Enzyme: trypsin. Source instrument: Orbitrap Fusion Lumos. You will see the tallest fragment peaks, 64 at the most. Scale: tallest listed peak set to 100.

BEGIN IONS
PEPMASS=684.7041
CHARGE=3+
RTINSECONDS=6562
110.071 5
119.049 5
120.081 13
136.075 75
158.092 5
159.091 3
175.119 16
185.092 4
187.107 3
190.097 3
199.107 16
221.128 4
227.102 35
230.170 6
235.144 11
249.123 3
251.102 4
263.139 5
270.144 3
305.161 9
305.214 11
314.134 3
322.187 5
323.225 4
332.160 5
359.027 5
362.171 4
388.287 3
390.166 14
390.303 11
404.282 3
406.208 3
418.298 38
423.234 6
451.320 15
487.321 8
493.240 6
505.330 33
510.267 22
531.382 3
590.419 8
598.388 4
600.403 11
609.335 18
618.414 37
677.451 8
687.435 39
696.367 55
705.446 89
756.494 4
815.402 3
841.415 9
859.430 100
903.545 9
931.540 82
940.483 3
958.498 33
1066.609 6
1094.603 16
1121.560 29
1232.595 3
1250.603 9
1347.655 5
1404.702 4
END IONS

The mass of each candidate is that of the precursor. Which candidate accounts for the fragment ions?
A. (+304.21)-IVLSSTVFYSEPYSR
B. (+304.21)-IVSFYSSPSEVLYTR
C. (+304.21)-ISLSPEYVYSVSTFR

C. Count of matched b and y ions: 2 for A, 2 for B and 17 for C.

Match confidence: 99%
Assigned peaks:
immonium F: 120.081
immonium Y: 136.075
y1-NH3: 158.092
y1: 175.119
internal SP: 185.092
internal SV: 187.107
internal PE-CO: 199.107
internal TF-CO: 221.128
internal PE: 227.102
internal YV-CO: 235.144
internal TF: 249.123
internal YS: 251.102
internal YV: 263.139
y2-NH3: 305.161
whole tag: 305.214
internal SPE: 314.134
y2: 322.187
internal PEY: 390.166
a1: 390.303
y3-NH3: 406.208
b1: 418.298
y3: 423.234
b2-H2O: 487.321
y4-NH3: 493.240
b2: 505.330
y4: 510.267
a3: 590.419
b3-H2O: 600.403
y5: 609.335
b3: 618.414
a4: 677.451
b4-H2O: 687.435
y6: 696.367
b4: 705.446
y7-H2O: 841.415
y7: 859.430
a6: 903.545
b6: 931.540
y8-H2O: 940.483
y8: 958.498
a7: 1066.609
b7: 1094.603
y9: 1121.560
y10-H2O: 1232.595
y10: 1250.603
y11: 1347.655